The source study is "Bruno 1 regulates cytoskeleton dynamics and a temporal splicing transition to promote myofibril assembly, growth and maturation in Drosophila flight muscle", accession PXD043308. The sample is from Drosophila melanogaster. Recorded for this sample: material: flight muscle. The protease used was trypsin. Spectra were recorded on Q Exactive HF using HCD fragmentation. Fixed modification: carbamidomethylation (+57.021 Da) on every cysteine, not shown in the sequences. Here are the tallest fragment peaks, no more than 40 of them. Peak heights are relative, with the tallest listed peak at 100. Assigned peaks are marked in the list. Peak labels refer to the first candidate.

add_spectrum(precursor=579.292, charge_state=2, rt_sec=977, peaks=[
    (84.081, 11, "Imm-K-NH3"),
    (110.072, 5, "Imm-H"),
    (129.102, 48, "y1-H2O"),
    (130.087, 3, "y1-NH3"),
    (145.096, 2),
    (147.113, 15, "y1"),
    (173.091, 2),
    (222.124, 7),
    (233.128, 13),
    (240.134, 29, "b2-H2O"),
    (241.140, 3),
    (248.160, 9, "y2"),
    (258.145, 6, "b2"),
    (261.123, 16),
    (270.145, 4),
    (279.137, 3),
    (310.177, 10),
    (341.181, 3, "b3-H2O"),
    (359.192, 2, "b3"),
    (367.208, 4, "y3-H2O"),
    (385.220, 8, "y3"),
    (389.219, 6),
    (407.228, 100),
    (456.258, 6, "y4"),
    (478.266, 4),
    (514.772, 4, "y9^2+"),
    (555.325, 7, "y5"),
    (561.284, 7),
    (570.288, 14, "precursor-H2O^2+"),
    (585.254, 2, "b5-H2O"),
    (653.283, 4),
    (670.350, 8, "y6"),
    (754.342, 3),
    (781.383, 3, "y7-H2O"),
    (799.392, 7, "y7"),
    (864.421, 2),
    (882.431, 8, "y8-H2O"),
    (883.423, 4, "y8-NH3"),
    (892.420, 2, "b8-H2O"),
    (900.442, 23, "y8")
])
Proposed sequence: EKTEDVAHTK (confidence 99%)
PTMs: none
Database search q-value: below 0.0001
From protein: Isocitrate dehydrogenase (NAD(+)) 3 non-catalytic subunit gamma, isoform A (Idh3g, Q8MT18)
Position in protein: 28-37
Neutral mass: 1156.569 Da
Order not fixed by the main ion series: none